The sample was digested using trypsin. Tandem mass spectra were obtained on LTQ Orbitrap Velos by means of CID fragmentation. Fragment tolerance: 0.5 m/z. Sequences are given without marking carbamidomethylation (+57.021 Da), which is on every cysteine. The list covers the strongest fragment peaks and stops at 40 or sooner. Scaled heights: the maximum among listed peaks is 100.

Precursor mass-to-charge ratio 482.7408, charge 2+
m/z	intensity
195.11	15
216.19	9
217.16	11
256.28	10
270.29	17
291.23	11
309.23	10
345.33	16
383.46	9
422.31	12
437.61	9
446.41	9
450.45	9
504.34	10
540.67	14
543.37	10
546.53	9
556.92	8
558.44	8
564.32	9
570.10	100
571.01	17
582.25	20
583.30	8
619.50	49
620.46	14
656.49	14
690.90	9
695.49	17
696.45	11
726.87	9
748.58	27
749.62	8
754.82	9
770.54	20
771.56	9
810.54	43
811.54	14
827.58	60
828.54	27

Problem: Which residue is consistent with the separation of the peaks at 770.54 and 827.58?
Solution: With a residue mass of 57.02, glycine (G) matches the gap of 57.04.

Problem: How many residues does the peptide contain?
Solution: 8 residues.

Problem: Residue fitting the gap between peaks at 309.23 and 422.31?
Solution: The gap equals 113.08 and corresponds to leucine or isoleucine (L/I), which has a residue mass of 113.08.

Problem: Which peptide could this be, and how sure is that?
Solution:
1. HGNLCLDK(+8) (prob. 0.99)

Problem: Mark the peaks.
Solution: 827.58 is y7, 810.54 is b7, 828.54 is y7 M+1, 770.54 is y6, 582.25 is b5, 270.29 is y2, 695.49 is b6, 195.11 is b2, 656.49 is y5, 811.54 is b7 M+1, 422.31 is b4, 291.23 is b3-H2O, 543.37 is y4, 309.23 is b3, 383.46 is y3, 771.56 is y6 M+1, 564.32 is b5-H2O, 583.30 is b5 M+1

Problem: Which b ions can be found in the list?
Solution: b2, b3, b4, b5, b6 and b7.

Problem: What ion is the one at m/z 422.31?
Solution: m/z 422.31 is assigned as b4, that is, the first 4 residues (HGNL), charge 1+.